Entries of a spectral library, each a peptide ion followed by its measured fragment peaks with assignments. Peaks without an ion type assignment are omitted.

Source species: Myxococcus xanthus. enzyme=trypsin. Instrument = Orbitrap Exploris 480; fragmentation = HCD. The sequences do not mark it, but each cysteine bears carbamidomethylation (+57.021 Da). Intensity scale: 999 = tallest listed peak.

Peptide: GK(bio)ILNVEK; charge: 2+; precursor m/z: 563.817
- 258.145=278 <y2-H2O>
- 276.156=398 <y2>
- 327.205=36 <LNV internal>
- 341.220=77 <ILN internal>
- 343.160=33 <NVE internal>
- 375.225=205 <y3>
- 376.707=30 <b5++>
- 395.175=168 <b2-NH3>
- 412.201=722 <b2>
- 440.284=51 <ILNV internal>
- 456.244=55 <LNVE internal>
- 468.264=51 <K(bio)I internal>
- 472.246=78 <y4-NH3>
- 489.267=434 <y4>
- 497.289=79 <a3>
- 507.273=84 <b3-H2O>
- 525.285=669 <b3>
- 535.307=159 <y7++>
- 554.808=70 <precursor-H2O++>
- 602.351=746 <y5>
- 695.396=30 <K(bio)ILN internal>
- 715.435=999 <y6>
- 735.385=40 <b5-NH3>
- 752.409=98 <b5>
- 823.491=31 <a6>
- 851.481=224 <b6>
- 963.505=33 <b7-NH3>
- 980.528=68 <b7>
Confidence: probable, 90%

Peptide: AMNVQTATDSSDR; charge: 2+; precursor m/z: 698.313
- 290.144=23 <y2>
- 317.127=724 <b3>
- 342.175=64 <NVQ internal>
- 345.160=25 <MNV internal>
- 388.201=245 <a4>
- 416.196=279 <b4>
- 464.211=231 <y4>
- 481.711=61 <y9-H2O++>
- 482.205=35 <y9-NH3++>
- 490.714=33 <y9++>
- 527.224=66 <b5-NH3>
- 544.251=43 <b5>
- 579.237=134 <y5>
- 588.275=24 <y11-H2O++>
- 588.763=33 <y11-NH3++>
- 628.271=46 <b6-NH3>
- 654.292=25 <y12-NH3++>
- 680.281=323 <y6>
- 733.301=26 <y7-H2O>
- 751.320=453 <y7>
- 834.354=52 <y8-H2O>
- 852.368=999 <y8>
- 962.415=165 <y9-H2O>
- 963.406=277 <y9-NH3>
- 980.428=969 <y9>
- 1061.481=32 <y10-H2O>
- 1079.503=317 <y10>
- 1175.544=31 <y11-H2O>
- 1176.497=36 <y11-NH3>
- 1193.546=221 <y11>
Confidence: confident, 99%

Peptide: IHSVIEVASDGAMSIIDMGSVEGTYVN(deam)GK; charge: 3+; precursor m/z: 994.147
- 251.151=91 <b2>
- 319.161=426 <y3>
- 342.203=87 <VIE internal>
- 418.231=163 <y4>
- 437.251=99 <b4>
- 550.339=146 <b5>
- 554.785=227 <b11++>
- 581.296=164 <y5>
- 590.306=262 <b12++>
- 679.375=133 <b6>
- 690.336=383 <b14-H2O++>
- 699.344=167 <b14++>
- 739.360=480 <y7>
- 746.865=110 <b15-H2O++>
- 778.453=322 <b7>
- 849.476=346 <b8>
- 868.406=628 <y8>
- 869.936=127 <b17++>
- 936.505=132 <b9>
- 967.475=304 <y9>
- 1051.546=166 <b10>
- 1054.523=261 <y10>
- 1111.544=999 <y11>
- 1179.592=493 <b12>
- 1242.579=275 <y12>
- 1310.655=175 <b13>
- 1357.608=527 <y13>
- 1379.668=170 <b14-H2O>
- 1397.684=152 <b14>
- 1470.672=521 <y14>
- 1492.771=121 <b15-H2O>
Confidence: probable, 95%